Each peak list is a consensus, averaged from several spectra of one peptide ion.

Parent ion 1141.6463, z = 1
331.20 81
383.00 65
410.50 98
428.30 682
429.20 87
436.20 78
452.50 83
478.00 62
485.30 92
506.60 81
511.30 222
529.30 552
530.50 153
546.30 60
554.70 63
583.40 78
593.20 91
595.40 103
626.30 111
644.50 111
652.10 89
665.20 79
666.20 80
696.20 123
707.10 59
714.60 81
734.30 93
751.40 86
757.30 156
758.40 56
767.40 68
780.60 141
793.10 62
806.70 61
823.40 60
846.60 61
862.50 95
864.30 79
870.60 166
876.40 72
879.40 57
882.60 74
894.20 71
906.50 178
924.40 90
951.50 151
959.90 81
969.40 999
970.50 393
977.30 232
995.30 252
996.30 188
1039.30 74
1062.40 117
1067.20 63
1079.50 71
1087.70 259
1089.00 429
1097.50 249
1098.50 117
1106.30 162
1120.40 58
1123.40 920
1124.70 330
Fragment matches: [(331.20, "y3"), (428.30, "y4"), (429.20, "y4+i"), (511.30, "y5-18"), (529.30, "y5"), (595.40, "b6-18"), (626.30, "y6-18"), (644.50, "y6"), (696.20, "b7-18"), (757.30, "y7"), (758.40, "y7+i"), (870.60, "y8"), (906.50, "b9-18"), (924.40, "b9"), (951.50, "y9-18"), (969.40, "y9"), (970.50, "y9+i"), (1123.40, "precursor-18"), (1124.70, "precursor-17")]
Best match: GDVILDTPLAK (confidence 0.99)
Mods: none | Molecular formula: C51H88N12O17 | Calculated monoisotopic mass: 1140.6390 Da | Matched intensity: 53% | Bonds covered: 8 of 10 | Species: Escherichia coli | Stretches of unproven order: G1-D2, A10-K11

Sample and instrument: The material is from Escherichia coli. Fragmentation was carried out by CID. Fragments were measured at unit resolution, so match them within 0.5 m/z.